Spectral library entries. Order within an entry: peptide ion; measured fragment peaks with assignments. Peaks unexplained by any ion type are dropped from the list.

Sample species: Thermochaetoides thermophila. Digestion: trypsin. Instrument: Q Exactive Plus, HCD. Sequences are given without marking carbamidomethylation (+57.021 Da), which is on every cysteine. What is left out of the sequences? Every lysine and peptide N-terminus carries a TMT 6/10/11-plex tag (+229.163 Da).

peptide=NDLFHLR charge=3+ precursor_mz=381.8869
110.071/20 <immonium H>
120.080/32 <immonium F>
158.092/2 <y(1)-NH3>
175.119/19 <y(1)>
213.134/13 <y(3)^2>
223.155/5 <int(HL-CO)>
230.170/5 <tag ion>
251.150/6 <int(HL)>
257.139/2 <int(FH-CO)>
271.176/3 <y(2)-NH3>
285.134/8 <int(FH)>
286.668/2 <y(4)^2>
288.202/18 <y(2)>
316.217/3 <a(1)>
344.212/16 <b(1)>
398.218/2 <int(LFH)>
408.234/5 <y(3)-NH3>
425.261/29 <y(3)>
442.211/2 <b(2)-NH3>
459.239/100 <b(2)>
544.328/5 <a(3)>
555.302/2 <b(3)-NH3>
572.326/33 <b(3)>
685.413/1 <y(5)>
691.397/3 <a(4)>
719.391/4 <b(4)>
Estimated probability: 0.99

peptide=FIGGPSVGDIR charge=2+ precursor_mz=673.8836
120.080/2 <immonium F>
158.092/2 <y(1)-NH3>
175.119/17 <y(1)>
230.170/27 <tag ion>
271.176/5 <y(2)-NH3>
288.202/100 <y(2)>
349.243/7 <a(1)>
377.238/21 <b(1)>
462.327/4 <a(2)>
490.322/13 <b(2)>
547.343/6 <b(3)>
604.365/12 <b(4)>
664.880/4 <precursor-H2O^2>
743.403/3 <y(7)>
770.438/3 <b(6)-H2O>
788.449/9 <b(6)>
800.425/3 <y(8)>
857.445/16 <y(9)>
859.524/3 <a(7)>
887.517/6 <b(7)>
944.539/3 <b(8)>
970.530/14 <y(10)>
1059.565/64 <b(9)>
1172.645/2 <b(10)>
Estimated probability: 0.99

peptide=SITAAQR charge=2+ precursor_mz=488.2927
112.087/7 <immonium R-NH3>
158.092/14 <y(1)-NH3>
175.119/76 <y(1)>
200.103/9 <int(AQ)>
230.170/38 <tag ion>
286.151/19 <y(2)-NH3>
289.207/7 <a(1)>
317.202/27 <b(1)>
357.188/8 <y(3)-NH3>
402.291/9 <a(2)>
430.286/20 <b(2)>
445.252/9 <y(4)>
479.289/23 <precursor-H2O^2>
513.324/9 <b(3)-H2O>
531.334/42 <b(3)>
546.300/22 <y(5)>
574.377/10 <a(4)>
584.361/11 <b(4)-H2O>
602.372/100 <b(4)>
645.414/12 <a(5)>
659.385/25 <y(6)>
673.409/93 <b(5)>
773.475/10 <a(6)>
801.472/33 <b(6)>
Estimated probability: 0.99